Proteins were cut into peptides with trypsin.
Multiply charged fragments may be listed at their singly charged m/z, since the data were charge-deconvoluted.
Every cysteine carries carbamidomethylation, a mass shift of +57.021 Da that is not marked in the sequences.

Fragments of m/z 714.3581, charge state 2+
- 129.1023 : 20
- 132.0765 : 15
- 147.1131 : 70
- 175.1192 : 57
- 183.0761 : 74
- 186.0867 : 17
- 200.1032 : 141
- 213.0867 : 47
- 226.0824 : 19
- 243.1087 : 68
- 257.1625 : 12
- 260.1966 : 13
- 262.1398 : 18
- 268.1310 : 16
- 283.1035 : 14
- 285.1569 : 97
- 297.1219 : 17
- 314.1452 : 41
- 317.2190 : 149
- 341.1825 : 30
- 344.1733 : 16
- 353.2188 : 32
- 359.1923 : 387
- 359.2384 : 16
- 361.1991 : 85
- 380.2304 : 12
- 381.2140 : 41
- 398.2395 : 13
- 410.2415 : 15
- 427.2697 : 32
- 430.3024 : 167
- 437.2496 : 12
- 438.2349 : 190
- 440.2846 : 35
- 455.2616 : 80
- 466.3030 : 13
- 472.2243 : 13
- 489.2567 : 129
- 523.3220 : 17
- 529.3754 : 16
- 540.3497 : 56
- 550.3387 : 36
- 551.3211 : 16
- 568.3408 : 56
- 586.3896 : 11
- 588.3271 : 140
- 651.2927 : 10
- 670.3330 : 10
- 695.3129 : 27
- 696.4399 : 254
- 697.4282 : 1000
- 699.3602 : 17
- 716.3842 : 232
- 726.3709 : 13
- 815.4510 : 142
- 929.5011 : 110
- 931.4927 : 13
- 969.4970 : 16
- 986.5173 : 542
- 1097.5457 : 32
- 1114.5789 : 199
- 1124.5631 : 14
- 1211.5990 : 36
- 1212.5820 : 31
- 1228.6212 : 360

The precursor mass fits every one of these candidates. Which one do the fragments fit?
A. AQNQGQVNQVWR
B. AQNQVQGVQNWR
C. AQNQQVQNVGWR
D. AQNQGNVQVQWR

The answer is D. b and y ions that find a matching peak: 9 for A, 7 for B, 7 for C and 12 for D.

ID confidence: high
Annotation: 175.1192 y_1, 183.0761 b_2-NH3, 186.0867 int QG, 200.1032 b_2, 243.1087 int QN, 297.1219 b_3-NH3, 314.1452 b_3, 344.1733 y_2-NH3, 361.1991 y_2, 455.2616 int VQVQ, 489.2567 y_3, 588.3271 y_4, 670.3330 y_11-NH3++, 695.3129 b_7-NH3, 699.3602 y_5-NH3, 716.3842 y_5, 815.4510 y_6, 929.5011 y_7, 969.4970 y_8-NH3, 986.5173 y_8, 1097.5457 y_9-NH3, 1114.5789 y_9, 1211.5990 y_10-NH3, 1228.6212 y_10